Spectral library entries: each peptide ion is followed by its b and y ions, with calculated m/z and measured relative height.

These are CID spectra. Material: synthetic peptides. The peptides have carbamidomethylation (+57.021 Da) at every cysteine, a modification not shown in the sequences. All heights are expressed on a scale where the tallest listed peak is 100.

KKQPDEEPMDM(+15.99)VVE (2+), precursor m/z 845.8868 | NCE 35
    247.129	1 y2
    257.197	1 b2
    346.197	3 y3
    385.256	4 b3
    493.233	5 y4
    597.336	7 b5
    599.774	3 b10 2+
    608.260	2 y5
    673.292	7 b11 2+
    722.826	44 b12 2+
    726.378	10 b6
    772.360	100 b13 2+
    781.839	5 y13 2+
    836.353	18 y7
    855.421	11 b7
    965.395	4 y8
    1083.514	5 b9
    1094.438	3 y9
    1198.541	19 b10
    1306.518	9 y11
    1345.576	2 b11
    1434.576	1 y12
    1444.645	2 b12
    1562.671	1 y13

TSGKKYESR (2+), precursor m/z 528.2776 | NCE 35
    175.119	5 y1
    262.151	85 y2
    374.203	13 b4
    391.194	9 y3
    397.706	3 b7 2+
    405.727	13 y6 2+
    434.238	74 y7 2+
    441.222	3 b8 2+
    477.754	32 y8 2+
    502.298	39 b5
    554.257	91 y4
    665.362	3 b6
    682.352	100 y5
    794.404	79 b7
    867.468	16 y7
    881.436	6 b8

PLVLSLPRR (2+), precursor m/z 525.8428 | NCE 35
    175.119	66 y1
    211.144	100 b2
    271.182	6 y4 2+
    310.213	93 b3
    314.698	9 y5 2+
    331.220	7 y2
    371.240	22 y6 2+
    420.774	93 y7 2+
    423.297	36 b4
    428.273	90 y3
    438.787	30 b8 2+
    477.316	38 y8 2+
    510.329	53 b5
    541.357	24 y4
    623.413	22 b6
    628.389	82 y5
    720.465	5 b7
    741.473	72 y6
    840.541	44 y7
    876.567	88 b8
    953.625	4 y8

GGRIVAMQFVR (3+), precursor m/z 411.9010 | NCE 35
    175.119	8 y1
    211.132	4 y3 2+
    242.156	7 b5 2+
    271.151	2 b3
    274.187	19 y2
    275.161	21 y4 2+
    277.674	14 b6 2+
    340.681	40 y5 2+
    343.194	72 b7 2+
    376.200	10 y6 2+
    384.235	2 b4
    407.224	1 b8 2+
    421.256	100 y3
    480.758	23 b9 2+
    482.276	2 y8 2+
    483.304	18 b5
    530.292	7 b10 2+
    549.314	73 y4
    554.341	34 b6
    560.326	2 y9 2+
    588.837	1 y10 2+
    680.355	11 y5
    685.381	16 b7
    751.392	4 y6
    813.440	3 b8